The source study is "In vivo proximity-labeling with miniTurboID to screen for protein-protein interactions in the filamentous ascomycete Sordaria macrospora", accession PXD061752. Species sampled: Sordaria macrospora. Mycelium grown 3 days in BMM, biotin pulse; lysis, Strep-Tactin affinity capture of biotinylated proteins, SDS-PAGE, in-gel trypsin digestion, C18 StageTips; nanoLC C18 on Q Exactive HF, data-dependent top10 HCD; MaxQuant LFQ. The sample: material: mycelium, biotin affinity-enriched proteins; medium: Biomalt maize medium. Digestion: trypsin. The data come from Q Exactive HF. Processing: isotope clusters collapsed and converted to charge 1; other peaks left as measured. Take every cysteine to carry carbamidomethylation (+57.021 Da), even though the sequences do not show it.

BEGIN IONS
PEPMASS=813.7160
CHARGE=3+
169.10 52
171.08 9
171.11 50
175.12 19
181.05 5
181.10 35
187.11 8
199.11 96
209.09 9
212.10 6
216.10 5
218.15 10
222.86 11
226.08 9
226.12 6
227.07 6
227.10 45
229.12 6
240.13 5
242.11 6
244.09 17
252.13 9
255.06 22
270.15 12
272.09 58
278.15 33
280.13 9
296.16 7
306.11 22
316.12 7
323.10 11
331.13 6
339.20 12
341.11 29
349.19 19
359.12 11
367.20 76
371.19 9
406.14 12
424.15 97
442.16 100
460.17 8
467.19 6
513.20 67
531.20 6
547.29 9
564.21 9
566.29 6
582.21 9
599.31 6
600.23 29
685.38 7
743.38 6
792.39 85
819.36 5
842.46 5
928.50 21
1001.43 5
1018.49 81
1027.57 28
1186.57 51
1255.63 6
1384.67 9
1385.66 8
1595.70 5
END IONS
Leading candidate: (+27.99)-NESTASAPTPAPTPAPEPENTGFK - 40%
Precursor neutral mass: 2438.126 Da
Fragment assignments: 169.10 is int. AP; 171.11 is int. PT-CO; 181.10 is int. PT-H2O; 199.11 is int. PT; 209.09 is int. PE-H2O; 216.10 is int. NT; 227.10 is int. PE; 244.09 is a(2); 252.13 is int. APT-H2O; 255.06 is b(2)-NH3; 270.15 is int. APT; 272.09 is b(2); 278.15 is int. PTP-H2O; 296.16 is int. PTP; 331.13 is a(3); 341.11 is b(3)-H2O; 359.12 is b(3); 367.20 is int. APTP; 442.16 is b(4)-H2O; 460.17 is b(4); 513.20 is b(5)-H2O; 531.20 is b(5); 566.29 is y(5); 600.23 is b(6)-H2O; 792.39 is y(7); 1018.49 is y(9); 1186.57 is y(11); 1384.67 is y(13)